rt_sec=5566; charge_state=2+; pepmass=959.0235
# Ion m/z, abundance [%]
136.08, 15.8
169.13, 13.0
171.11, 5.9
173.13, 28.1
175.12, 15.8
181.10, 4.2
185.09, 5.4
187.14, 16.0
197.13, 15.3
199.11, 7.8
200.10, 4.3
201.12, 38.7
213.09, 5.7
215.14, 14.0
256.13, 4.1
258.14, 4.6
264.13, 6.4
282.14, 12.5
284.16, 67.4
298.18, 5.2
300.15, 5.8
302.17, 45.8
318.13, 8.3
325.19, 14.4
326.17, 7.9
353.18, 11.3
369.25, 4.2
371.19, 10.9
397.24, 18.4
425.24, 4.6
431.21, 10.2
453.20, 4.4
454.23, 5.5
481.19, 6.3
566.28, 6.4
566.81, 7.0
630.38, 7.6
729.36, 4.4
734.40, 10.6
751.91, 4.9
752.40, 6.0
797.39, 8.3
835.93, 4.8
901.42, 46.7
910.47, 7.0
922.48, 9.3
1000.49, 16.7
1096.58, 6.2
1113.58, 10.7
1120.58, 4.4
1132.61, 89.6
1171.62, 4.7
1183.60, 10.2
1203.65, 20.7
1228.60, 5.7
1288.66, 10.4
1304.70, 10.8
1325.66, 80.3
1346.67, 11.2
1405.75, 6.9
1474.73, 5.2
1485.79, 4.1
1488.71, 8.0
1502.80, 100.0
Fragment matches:
| m/z | ion |
|---|---|
| 175.12 | y1 |
| 734.40 | y5 |
| 922.48 | y7 |
| 1132.61 | y9 |
| 566.81 | y9++ |
| 1203.65 | y10 |
| 1304.70 | y11 |
| 1405.75 | y12 |
| 1502.80 | y13 |
| 751.91 | y13++ |
| 201.12 | b2 |
| 302.17 | b3 |
| 284.16 | b3-H2O |
| 397.24 | b4-H2O |
| 173.13 | a2 |
| 171.11 | internal-PT-CO |
| 181.10 | internal-PT-H2O |
| 199.11 | internal-PT |
| 282.14 | internal-PTT-H2O |
| 298.18 | internal-PIS |
| 300.15 | internal-PTT |
| 371.19 | internal-PTTA |
| 136.08 | immonium Y |
| 752.40 | y13++ isotope |
Best match: TVTLPTTAPISTPYWLR
ID confidence: 0.99
Modified residues: none
Molecular formula: C90H141N21O25
Precursor error: -4.3 ppm
Matched intensity: 56%
Backbone bonds with an ion: 10 of 16
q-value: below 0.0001
Protein: PIG-L family deacetylase (MXAN_6192, Q1CZ50)
Position in protein: 436-452
Taxon: Myxococcus xanthus
Precursor neutral mass: 1916.032 Da
Likely interfering peptide: ITTDYPDIVPFMTYSR/2 at m/z 959.97, with b2 215.14, b4 431.21, y7 901.42, y8 1000.49, y9 1113.58, y10 1228.60, y11 1325.66

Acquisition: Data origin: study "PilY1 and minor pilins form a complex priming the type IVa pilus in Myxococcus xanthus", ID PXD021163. The sample was prepared from Myxococcus xanthus DK 1622. Peptides were generated by digestion with trypsin. Instrument for these spectra: Q Exactive.